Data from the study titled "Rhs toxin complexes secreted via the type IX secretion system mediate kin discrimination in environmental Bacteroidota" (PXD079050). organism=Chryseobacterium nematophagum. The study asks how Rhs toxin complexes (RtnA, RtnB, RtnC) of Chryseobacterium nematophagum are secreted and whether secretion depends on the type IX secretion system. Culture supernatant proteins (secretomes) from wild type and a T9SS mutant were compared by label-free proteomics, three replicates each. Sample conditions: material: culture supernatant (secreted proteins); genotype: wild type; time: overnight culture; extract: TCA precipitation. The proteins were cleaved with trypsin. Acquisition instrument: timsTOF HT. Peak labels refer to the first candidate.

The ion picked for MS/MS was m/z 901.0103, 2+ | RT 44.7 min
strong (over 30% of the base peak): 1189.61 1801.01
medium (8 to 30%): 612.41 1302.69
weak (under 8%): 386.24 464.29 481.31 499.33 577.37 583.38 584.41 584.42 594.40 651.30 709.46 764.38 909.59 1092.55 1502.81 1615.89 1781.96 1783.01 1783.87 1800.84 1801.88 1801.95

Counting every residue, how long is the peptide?
17 residues long.

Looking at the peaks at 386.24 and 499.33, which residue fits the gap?
The interval measures 113.09 and matches leucine or isoleucine (L/I), residue mass 113.08.

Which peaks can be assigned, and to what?
651.30 = y6, 764.38 = y7 +L, 1092.55 = y10 +SLQ, 1189.61 = y11 +P, 1302.69 = y12 +L, 1502.81 = y14 +SI, 1615.89 = y15 +I, 386.24 = b4, 499.33 = b5 +I, 612.41 = b6 +L, 709.46 = b7 +P, 909.59 = b9 +SL, 481.31 = b5-H2O, 594.40 = b6-H2O, 584.42 = a6, 1801.01 = parent

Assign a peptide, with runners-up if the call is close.
GKISILPSLQLSQDSSK
Conf.: 99%

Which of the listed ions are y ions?
y6, y7, y10, y11, y12, y14 and y15.

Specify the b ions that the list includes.
b4, b5, b6, b7 and b9.

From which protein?
Uncharacterized protein (D1631_02835, A0A3M7TBQ4), residues 382 to 398 (shared; other genes: 1).